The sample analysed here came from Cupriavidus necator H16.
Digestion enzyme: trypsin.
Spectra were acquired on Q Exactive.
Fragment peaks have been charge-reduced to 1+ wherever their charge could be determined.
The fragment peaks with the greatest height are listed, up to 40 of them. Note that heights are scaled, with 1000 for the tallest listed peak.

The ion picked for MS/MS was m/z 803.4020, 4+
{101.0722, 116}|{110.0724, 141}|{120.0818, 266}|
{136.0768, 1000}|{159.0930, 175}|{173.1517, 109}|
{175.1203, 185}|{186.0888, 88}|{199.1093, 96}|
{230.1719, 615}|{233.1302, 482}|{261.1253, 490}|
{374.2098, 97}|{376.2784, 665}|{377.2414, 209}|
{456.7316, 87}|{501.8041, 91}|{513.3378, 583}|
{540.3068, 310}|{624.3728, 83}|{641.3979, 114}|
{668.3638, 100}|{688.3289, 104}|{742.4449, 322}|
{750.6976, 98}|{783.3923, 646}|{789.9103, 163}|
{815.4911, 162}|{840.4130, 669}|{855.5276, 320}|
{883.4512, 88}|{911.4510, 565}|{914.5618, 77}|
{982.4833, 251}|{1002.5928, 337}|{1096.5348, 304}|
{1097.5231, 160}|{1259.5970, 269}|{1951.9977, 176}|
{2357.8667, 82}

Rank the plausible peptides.
  [TMT6plex]-FYQDGAANYPYLSDGMWFLTQHK[TMT6plex], probability 99%

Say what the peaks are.
y1 +K[TMT6plex]: 376.28
y2 +H: 513.34
y3 +Q: 641.40
y4 +T: 742.44
y5 +L: 855.53
y6 +F: 1002.59
y6++: 501.80
y11++: 789.91
y14 +PYL: 1952.00
b1 +[TMT6plex]-F: 377.24
b2 +Y: 540.31
b3 +Q: 668.36
b4 +D: 783.39
b5 +G: 840.41
b6 +A: 911.45
b7 +A: 982.48
b8 +N: 1096.53
b9 +Y: 1259.60
y3-NH3: 624.37
a6: 883.45
int AN: 186.09
int YP-CO: 233.13
int YP: 261.13
int PYL: 374.21
imm(Q): 101.07
imm(H): 110.07
imm(F): 120.08
imm(Y): 136.08
imm(W): 159.09
intact tag: 230.17

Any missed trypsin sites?
Zero.